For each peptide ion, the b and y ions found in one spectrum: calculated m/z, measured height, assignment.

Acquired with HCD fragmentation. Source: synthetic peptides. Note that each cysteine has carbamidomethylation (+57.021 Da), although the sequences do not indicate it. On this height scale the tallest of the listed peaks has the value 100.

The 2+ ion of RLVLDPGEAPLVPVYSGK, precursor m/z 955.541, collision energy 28
204.134 ... 6 y2
291.166 ... 17 y3
454.230 ... 17 y4
597.372 ... 100 b5
630.869 ... 6 b12^2
650.351 ... 83 y6
880.489 ... 6 b8
951.526 ... 17 b9
959.556 ... 11 y9
1161.663 ... 6 b11
1260.731 ... 61 b12
1313.710 ... 44 y13
1456.852 ... 6 b14

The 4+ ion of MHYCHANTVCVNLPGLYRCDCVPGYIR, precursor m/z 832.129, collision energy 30
175.119 ... 6 y1
269.107 ... 14 b2
303.174 ... 1 y5^2
400.652 ... 2 b6^2
432.170 ... 2 b3
457.673 ... 7 b7^2
508.197 ... 15 b8^2
557.732 ... 7 b9^2
575.945 ... 3 y14^3
605.341 ... 9 y5
637.747 ... 16 b10^2
687.281 ... 5 b11^2
729.260 ... 4 b5
729.834 ... 3 y11^2
744.302 ... 13 b12^2
786.377 ... 2 y12^2
800.845 ... 7 b13^2
814.887 ... 7 y13^2
863.414 ... 100 y14^2
914.340 ... 3 b7
919.956 ... 10 y15^2
976.977 ... 28 y16^2
1015.387 ... 4 b8
1026.511 ... 13 y17^2
1106.527 ... 29 y18^2
1114.456 ... 7 b9
1156.061 ... 2 y19^2
1206.585 ... 2 y20^2

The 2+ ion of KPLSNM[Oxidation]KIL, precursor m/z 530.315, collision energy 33
132.102 ... 9 y1
226.155 ... 22 b2
245.186 ... 43 y2
339.239 ... 25 b3
344.178 ... 9 b6^2
373.281 ... 9 y3
408.226 ... 41 b7^2
426.271 ... 8 b4
464.768 ... 100 b8^2
466.268 ... 25 y8^2
520.316 ... 3 y4
540.314 ... 18 b5
634.359 ... 4 y5
687.349 ... 81 b6
721.391 ... 15 y6
815.444 ... 80 b7
834.475 ... 14 y7
928.528 ... 3 b8
931.528 ... 41 y8

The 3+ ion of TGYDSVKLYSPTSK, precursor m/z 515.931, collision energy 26
147.113 ... 3 y1
159.076 ... 23 b2
234.145 ... 6 y2
322.140 ... 4 b3
432.245 ... 12 y4
432.727 ... 1 b8^2
437.167 ... 2 b4
462.263 ... 7 y8^2
519.277 ... 15 y5
524.199 ... 1 b5
555.314 ... 21 y10^2
612.827 ... 55 y11^2
623.267 ... 2 b6
682.341 ... 19 y6
694.359 ... 99 y12^2
700.341 ... 1 b13^2
722.870 ... 100 y13^2
751.362 ... 3 b7
795.425 ... 19 y7
864.446 ... 2 b8
923.520 ... 7 y8

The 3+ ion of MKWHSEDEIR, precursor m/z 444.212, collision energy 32
175.119 ... 45 y1
260.143 ... 5 b2
288.203 ... 72 y2
292.144 ... 3 b4^2
335.660 ... 2 b5^2
374.677 ... 1 y6^2
417.246 ... 32 y3
443.207 ... 78 y7^2
446.222 ... 2 b3
457.695 ... 3 b7^2
522.216 ... 2 b8^2
532.273 ... 42 y4
536.246 ... 32 y8^2
583.281 ... 6 b4
600.294 ... 43 y9^2
661.315 ... 28 y5
748.347 ... 100 y6
885.406 ... 51 y7
1043.425 ... 1 b8
1071.485 ... 10 y8

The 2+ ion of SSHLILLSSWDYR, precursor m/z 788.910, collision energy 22
175.119 ... 10 y1
312.130 ... 54 b3
338.182 ... 61 y2
425.214 ... 87 b4
538.298 ... 100 b5
639.289 ... 10 y4
651.382 ... 65 b6
701.878 ... 73 y11^2
726.321 ... 43 y5
764.466 ... 68 b7
813.353 ... 94 y6
851.499 ... 35 b8
926.437 ... 72 y7
1039.521 ... 94 y8
1152.605 ... 73 y9
1239.637 ... 26 b11
1265.689 ... 25 y10